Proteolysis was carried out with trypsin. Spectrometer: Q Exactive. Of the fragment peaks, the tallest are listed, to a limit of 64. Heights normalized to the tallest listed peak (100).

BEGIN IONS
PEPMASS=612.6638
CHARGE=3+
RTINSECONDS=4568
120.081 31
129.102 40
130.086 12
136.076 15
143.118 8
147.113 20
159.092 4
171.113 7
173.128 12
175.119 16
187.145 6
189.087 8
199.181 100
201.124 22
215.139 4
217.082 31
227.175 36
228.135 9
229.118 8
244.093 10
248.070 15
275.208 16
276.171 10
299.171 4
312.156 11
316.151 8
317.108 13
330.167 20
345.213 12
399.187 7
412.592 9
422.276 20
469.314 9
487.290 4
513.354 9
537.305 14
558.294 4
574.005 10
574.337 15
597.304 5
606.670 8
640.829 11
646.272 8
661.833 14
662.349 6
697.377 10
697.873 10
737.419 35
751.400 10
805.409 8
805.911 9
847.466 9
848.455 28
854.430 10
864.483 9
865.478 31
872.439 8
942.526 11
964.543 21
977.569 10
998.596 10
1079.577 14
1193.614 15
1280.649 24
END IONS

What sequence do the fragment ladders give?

Precursor m/z 612.6638 at 3+ works out to 1834.970 Da neutral mass.

Reading from the C-terminal end, the y series starts at water plus a proton (19.018):
y1 147.113: +128.095 = K
y2 275.208: +128.095 = K
y3 422.276: +147.068 = F
y4 537.305: +115.029 = D
y6 737.419: +200.114 = a gap that could be L/I + S, or T + V
y7 865.478: +128.059 = Q
y8 964.543: +99.065 = V
y9 1079.577: +115.034 = D
y10 1193.614: +114.037 = N
y11 1280.649: +87.035 = S
Mass difference, last y ion to MH+: 555.33 = a gap, not read here

With a proton (1.007) as the starting point, the b ladder from the N-terminus reads:
b2 227.175: +226.168 = a gap consistent with L/I + L/I
b? 872.439: +645.264 = a gap, not read here

Across the two ladders, b 227.175 to the complement of y 1280.649: 329.16 = a gap, not read here

These singly charged ions give only part of the sequence: [226.168 Da][329.16 Da]SNDVQ[200.114 Da]DFKK.

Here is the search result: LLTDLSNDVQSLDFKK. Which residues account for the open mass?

The gap of 226.168 is LL, calculated 226.168.
The gap of 329.16 is TDL, calculated 329.159.
The gap of 200.114 is SL, calculated 200.116.
Total: 1834.968 Da calculated, 1834.970 Da from the precursor.

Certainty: secure, 99%
Fragment annotation:
m/z 147.11: y1
m/z 275.21: y2
m/z 422.28: y3
m/z 537.31: y4
m/z 737.42: y6
m/z 865.48: y7
m/z 964.54: y8
m/z 1079.58: y9
m/z 1193.61: y10
m/z 597.30: y10++
m/z 1280.65: y11
m/z 640.83: y11++
m/z 697.38: y12++
m/z 805.41: y14++
m/z 227.18: b2
m/z 872.44: b8
m/z 129.10: y1-H2O
m/z 130.09: y1-NH3
m/z 847.47: y7-H2O
m/z 848.46: y7-NH3
m/z 854.43: b8-H2O
m/z 199.18: a2
m/z 173.13: LS-CO internal
m/z 187.15: LT-CO internal
m/z 189.09: TD-CO internal
m/z 201.12: LS internal
m/z 215.14: LT internal
m/z 217.08: TD internal
m/z 228.14: VQ internal
m/z 229.12: DL internal
m/z 276.17: FK internal
m/z 312.16: LTD-H2O internal
m/z 316.15: DLS internal
m/z 317.11: SND internal
m/z 330.17: LTD internal
m/z 120.08: imm F
m/z 697.87: y12++ isotope
m/z 805.91: y14++ isotope